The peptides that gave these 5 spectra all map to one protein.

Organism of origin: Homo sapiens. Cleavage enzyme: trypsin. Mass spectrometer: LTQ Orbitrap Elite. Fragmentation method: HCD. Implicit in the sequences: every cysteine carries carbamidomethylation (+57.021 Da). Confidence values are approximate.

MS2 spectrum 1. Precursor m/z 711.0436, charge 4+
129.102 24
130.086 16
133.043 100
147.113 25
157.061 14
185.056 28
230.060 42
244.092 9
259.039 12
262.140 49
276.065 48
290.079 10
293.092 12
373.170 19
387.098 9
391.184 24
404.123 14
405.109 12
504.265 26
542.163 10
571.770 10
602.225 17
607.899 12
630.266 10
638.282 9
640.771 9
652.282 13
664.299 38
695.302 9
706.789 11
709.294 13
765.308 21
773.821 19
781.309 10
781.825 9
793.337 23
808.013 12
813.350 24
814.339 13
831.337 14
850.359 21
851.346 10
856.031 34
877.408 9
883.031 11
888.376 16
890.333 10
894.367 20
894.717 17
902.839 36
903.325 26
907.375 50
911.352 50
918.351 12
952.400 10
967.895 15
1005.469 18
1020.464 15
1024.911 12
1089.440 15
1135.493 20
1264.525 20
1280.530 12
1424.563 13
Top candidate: CDQGYRASGLGDHCEDINECLEDK
How sure: very high
Peak annotations:
129.102 24 y1-18
130.086 16 y1-17
133.043 100 a1
147.113 25 y1
157.061 14 ?
185.056 28 ?
230.060 42 ?
244.092 9 int DQ
259.039 12 ?
262.140 49 y2
276.065 48 b2
290.079 10 int CE
293.092 12 ?
373.170 19 y3-18
387.098 9 b3-17
391.184 24 y3
404.123 14 b3
405.109 12 int CED
504.265 26 y4
542.163 10 int DHCE
571.770 10 ?
602.225 17 ?
607.899 12 b16^3
630.266 10 ?
638.282 9 ?
640.771 9 b12^2
652.282 13 ?
664.299 38 y5
695.302 9 ?
706.789 11 parent-17^4
709.294 13 b13^2
765.308 21 ?
773.821 19 ?
781.309 10 y12^2
781.825 9 ?
793.337 23 y6
808.013 12 ?
813.350 24 y21^3
814.339 13 ?
831.337 14 ?
850.359 21 ?
851.346 10 b7
856.031 34 y22^3
877.408 9 ?
883.031 11 ?
888.376 16 ?
890.333 10 ?
894.367 20 y23^3
894.717 17 ?
902.839 36 b16-17^2
903.325 26 ?
907.375 50 y7
911.352 50 b16^2
918.351 12 ?
952.400 10 y16^2
967.895 15 b17^2
1005.469 18 ?
1020.464 15 y8
1024.911 12 b18^2
1089.440 15 b19^2
1135.493 20 y9
1264.525 20 y10
1280.530 12 b12
1424.563 13 y11

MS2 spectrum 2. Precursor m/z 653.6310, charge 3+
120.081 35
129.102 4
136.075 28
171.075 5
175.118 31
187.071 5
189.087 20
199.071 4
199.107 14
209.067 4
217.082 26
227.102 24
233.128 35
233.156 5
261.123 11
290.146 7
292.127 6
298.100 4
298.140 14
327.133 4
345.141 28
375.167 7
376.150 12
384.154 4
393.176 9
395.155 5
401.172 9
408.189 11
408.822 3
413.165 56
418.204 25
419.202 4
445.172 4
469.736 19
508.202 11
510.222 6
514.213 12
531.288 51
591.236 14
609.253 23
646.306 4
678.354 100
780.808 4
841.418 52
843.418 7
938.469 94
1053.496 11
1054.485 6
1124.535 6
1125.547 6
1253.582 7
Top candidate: SEQYTPEADPYFIQDR
How sure: very high
Peak annotations:
120.081 35 immonium F
129.102 4 ?
136.075 28 immonium Y
171.075 5 ?
175.118 31 y1
187.071 5 int AD
189.087 20 a2
199.071 4 b2-18
199.107 14 int TP
209.067 4 ?
217.082 26 b2
227.102 24 int PE
233.128 35 int PY-28
233.156 5 ?
261.123 11 int PY
290.146 7 y2
292.127 6 int QY
298.100 4 ?
298.140 14 int PEA
327.133 4 b3-18
345.141 28 b3
375.167 7 int QYT-18
376.150 12 int DPY
384.154 4 ?
393.176 9 int QYT
395.155 5 ?
401.172 9 y3-17
408.189 11 int PYF
408.822 3 ?
413.165 56 int PEAD
418.204 25 y3
419.202 4 ?
445.172 4 ?
469.736 19 y7^2
508.202 11 b4
510.222 6 int PEADP
514.213 12 ?
531.288 51 y4
591.236 14 b5-18
609.253 23 b5
646.306 4 ?
678.354 100 y5
780.808 4 ?
841.418 52 y6
843.418 7 ?
938.469 94 y7
1053.496 11 y8
1054.485 6 ?
1124.535 6 y9
1125.547 6 y9+i
1253.582 7 y10

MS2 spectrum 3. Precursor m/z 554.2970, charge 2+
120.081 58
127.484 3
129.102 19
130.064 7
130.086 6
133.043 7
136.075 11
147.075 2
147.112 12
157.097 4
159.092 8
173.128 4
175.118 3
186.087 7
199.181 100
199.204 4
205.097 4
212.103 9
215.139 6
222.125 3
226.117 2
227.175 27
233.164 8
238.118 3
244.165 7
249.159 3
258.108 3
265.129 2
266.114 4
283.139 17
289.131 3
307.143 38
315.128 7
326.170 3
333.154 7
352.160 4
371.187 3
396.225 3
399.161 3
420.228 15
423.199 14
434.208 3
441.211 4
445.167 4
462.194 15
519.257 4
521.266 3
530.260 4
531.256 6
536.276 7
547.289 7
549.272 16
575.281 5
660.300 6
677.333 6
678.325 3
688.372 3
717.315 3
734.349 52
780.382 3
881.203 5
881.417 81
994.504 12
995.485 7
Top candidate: LLFGQEICK
How sure: very high
Peak annotations:
120.081 58 immonium F
127.484 3 ?
129.102 19 y1-18
130.064 7 ?
130.086 6 y1-17
133.043 7 immonium C(cam)
136.075 11 ?
147.075 2 ?
147.112 12 y1
157.097 4 ?
159.092 8 ?
173.128 4 ?
175.118 3 ?
186.087 7 int GQ
199.181 100 a2
199.204 4 ?
205.097 4 int FG
212.103 9 ?
215.139 6 ?
222.125 3 ?
226.117 2 ?
227.175 27 b2
233.164 8 ?
238.118 3 ?
244.165 7 ?
249.159 3 ?
258.108 3 int QE
265.129 2 ?
266.114 4 ?
283.139 17 ?
289.131 3 y2-18
307.143 38 y2
315.128 7 int GQE
326.170 3 ?
333.154 7 int FGQ
352.160 4 ?
371.187 3 ?
396.225 3 ?
399.161 3 ?
420.228 15 y3
423.199 14 ?
434.208 3 ?
441.211 4 y7^2
445.167 4 ?
462.194 15 ?
519.257 4 ?
521.266 3 ?
530.260 4 ?
531.256 6 y4-18
536.276 7 ?
547.289 7 ?
549.272 16 y4
575.281 5 ?
660.300 6 y5-17
677.333 6 y5
678.325 3 ?
688.372 3 b6
717.315 3 y6-17
734.349 52 y6
780.382 3 ?
881.203 5 ?
881.417 81 y7
994.504 12 y8
995.485 7 ?

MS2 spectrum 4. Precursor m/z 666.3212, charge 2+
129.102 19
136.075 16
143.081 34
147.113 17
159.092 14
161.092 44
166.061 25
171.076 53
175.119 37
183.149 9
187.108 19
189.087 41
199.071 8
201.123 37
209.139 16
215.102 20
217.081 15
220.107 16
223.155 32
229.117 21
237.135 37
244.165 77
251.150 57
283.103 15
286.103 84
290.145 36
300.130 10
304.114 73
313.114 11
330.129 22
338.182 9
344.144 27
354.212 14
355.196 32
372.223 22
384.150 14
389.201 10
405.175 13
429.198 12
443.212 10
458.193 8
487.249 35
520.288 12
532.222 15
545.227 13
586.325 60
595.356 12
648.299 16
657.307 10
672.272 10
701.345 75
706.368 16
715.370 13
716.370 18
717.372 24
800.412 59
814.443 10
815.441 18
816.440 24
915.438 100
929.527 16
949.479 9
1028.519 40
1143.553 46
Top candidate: STDLDVDVDQPK
How sure: very high
Peak annotations:
129.102 19 y1-18
136.075 16 ?
143.081 34 ?
147.113 17 y1
159.092 14 ?
161.092 44 a2
166.061 25 ?
171.076 53 b2-18
175.119 37 ?
183.149 9 ?
187.108 19 int DV-28
189.087 41 b2
199.071 8 int TD-18
201.123 37 int DL-28
209.139 16 ?
215.102 20 int DV
217.081 15 int TD
220.107 16 ?
223.155 32 ?
229.117 21 int DL
237.135 37 ?
244.165 77 y2
251.150 57 ?
283.103 15 ?
286.103 84 b3-18
290.145 36 ?
300.130 10 ?
304.114 73 b3
313.114 11 ?
330.129 22 int DVD
338.182 9 ?
344.144 27 int DLD
354.212 14 y3-18
355.196 32 y3-17
372.223 22 y3
384.150 14 ?
389.201 10 ?
405.175 13 ?
429.198 12 int DVDV
443.212 10 int DLDV
458.193 8 ?
487.249 35 y4
520.288 12 ?
532.222 15 b5
545.227 13 ?
586.325 60 ?
595.356 12 ?
648.299 16 ?
657.307 10 parent-18^2
672.272 10 ?
701.345 75 y6
706.368 16 ?
715.370 13 ?
716.370 18 ?
717.372 24 ?
800.412 59 y7
814.443 10 ?
815.441 18 ?
816.440 24 ?
915.438 100 y8
929.527 16 ?
949.479 9 ?
1028.519 40 y9
1143.553 46 y10

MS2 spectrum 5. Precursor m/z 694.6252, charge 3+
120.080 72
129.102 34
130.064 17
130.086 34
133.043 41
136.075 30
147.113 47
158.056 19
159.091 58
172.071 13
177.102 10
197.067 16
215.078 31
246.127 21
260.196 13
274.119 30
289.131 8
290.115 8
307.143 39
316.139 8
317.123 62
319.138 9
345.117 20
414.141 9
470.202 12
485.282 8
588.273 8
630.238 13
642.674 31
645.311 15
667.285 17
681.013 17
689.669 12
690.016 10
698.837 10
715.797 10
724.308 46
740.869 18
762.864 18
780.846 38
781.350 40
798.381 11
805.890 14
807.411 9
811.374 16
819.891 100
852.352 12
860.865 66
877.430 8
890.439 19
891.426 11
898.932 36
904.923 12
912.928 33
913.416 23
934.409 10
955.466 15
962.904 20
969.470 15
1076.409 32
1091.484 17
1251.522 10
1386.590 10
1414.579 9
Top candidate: [Carbamyl]-NGFCLNTRPGYECYCK
How sure: high
Peak annotations:
120.080 72 immonium F
129.102 34 y1-18
130.064 17 ?
130.086 34 y1-17
133.043 41 immonium C(cam)
136.075 30 immonium Y
147.113 47 y1
158.056 19 b1
159.091 58 ?
172.071 13 ?
177.102 10 ?
197.067 16 b2-18
215.078 31 b2
246.127 21 ?
260.196 13 ?
274.119 30 ?
289.131 8 y2-18
290.115 8 y2-17
307.143 39 y2
316.139 8 ?
317.123 62 ?
319.138 9 ?
345.117 20 b3-17
414.141 9 ?
470.202 12 y3
485.282 8 int LNTR
588.273 8 ?
630.238 13 y4
642.674 31 ?
645.311 15 ?
667.285 17 y10^2
681.013 17 ?
689.669 12 ?
690.016 10 ?
698.837 10 ?
715.797 10 y11-17^2
724.308 46 y11^2
740.869 18 ?
762.864 18 ?
780.846 38 y12^2
781.350 40 y12^2+i
798.381 11 ?
805.890 14 ?
807.411 9 ?
811.374 16 ?
819.891 100 ?
852.352 12 y13-17^2
860.865 66 y13^2
877.430 8 ?
890.439 19 ?
891.426 11 ?
898.932 36 ?
904.923 12 ?
912.928 33 ?
913.416 23 ?
934.409 10 ?
955.466 15 ?
962.904 20 y15^2
969.470 15 ?
1076.409 32 y8
1091.484 17 ?
1251.522 10 ?
1386.590 10 ?
1414.579 9 ?

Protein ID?
Latent-transforming growth factor beta-binding protein 1 (LTBP1, Q14766).